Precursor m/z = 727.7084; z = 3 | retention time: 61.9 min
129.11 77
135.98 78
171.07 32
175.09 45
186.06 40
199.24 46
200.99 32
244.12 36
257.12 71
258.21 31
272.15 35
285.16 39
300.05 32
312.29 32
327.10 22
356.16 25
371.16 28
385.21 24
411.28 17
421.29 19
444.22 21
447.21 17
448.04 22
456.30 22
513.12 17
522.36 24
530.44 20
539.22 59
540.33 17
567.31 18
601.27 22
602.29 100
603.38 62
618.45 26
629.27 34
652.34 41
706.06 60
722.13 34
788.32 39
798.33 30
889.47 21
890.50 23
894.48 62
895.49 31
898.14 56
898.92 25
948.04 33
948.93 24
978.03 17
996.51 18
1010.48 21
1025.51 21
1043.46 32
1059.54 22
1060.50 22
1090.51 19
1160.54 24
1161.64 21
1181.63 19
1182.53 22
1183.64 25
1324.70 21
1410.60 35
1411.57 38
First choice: NTADKEVVADLMNQIQVHR 99%
Mods: none
Formula: C91H153N29O31S
Mass error: +1.2 ppm
Matched intensity: 23%
Bonds covered: 11 of 18
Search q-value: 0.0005
Peak labels: 894.48 [y_7], 539.22 [y_4], 175.09 [y_1], 652.34 [y_5], 948.04 [y_16^2], 1043.46 [b_10], 312.29 [y_2], 895.49 [y_7 isotope], 618.45 [y_10-18^2], 522.36 [b_10^2], 890.50 [y_15^2], 1025.51 [y_8], 1324.70 [y_11], 540.33 [y_4 isotope], 411.28 [y_3]

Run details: Species of origin: Xenopus laevis. Sample conditions: material: egg extract; extract: biotinylated H3.3 N-terminal tail peptide pull-down, streptavidin beads. Protease used: trypsin. Spectra were acquired by HCD fragmentation; the instrument was Orbitrap Fusion. Fragment tolerance: 0.5 m/z.